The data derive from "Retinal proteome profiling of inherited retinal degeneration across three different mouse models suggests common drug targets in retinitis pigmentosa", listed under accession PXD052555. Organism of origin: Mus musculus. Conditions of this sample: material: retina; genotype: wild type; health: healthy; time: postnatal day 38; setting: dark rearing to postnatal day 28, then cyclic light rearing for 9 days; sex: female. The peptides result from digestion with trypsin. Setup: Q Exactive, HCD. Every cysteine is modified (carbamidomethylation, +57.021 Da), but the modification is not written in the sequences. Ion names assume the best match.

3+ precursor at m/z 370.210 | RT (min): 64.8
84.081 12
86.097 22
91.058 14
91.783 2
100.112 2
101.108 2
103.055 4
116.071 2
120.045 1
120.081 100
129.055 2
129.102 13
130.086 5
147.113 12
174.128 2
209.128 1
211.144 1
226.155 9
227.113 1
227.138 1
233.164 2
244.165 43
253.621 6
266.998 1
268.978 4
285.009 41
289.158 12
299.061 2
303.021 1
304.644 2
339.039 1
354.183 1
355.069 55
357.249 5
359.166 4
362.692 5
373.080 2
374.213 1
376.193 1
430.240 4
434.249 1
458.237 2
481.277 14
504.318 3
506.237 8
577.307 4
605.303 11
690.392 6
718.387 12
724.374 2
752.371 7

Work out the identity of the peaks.
147.11 = y(1), 244.17 = y(2), 357.25 = y(3), 504.32 = y(4), 481.28 = y(8) 2+, 506.24 = b(4), 253.62 = b(4) 2+, 605.30 = b(5), 752.37 = b(6), 129.10 = y(1)-H2O, 130.09 = y(1)-NH3, 226.16 = y(2)-H2O, 227.14 = y(2)-NH3, 577.31 = a(5), 724.37 = a(6), 211.14 = int LP, 359.17 = int SRD, 458.24 = int SRDV, 84.08 = imm K-NH3, 86.10 = imm L/I, 101.11 = imm K, 120.08 = imm F

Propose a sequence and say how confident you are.
1) FSRDVFLPK 0.99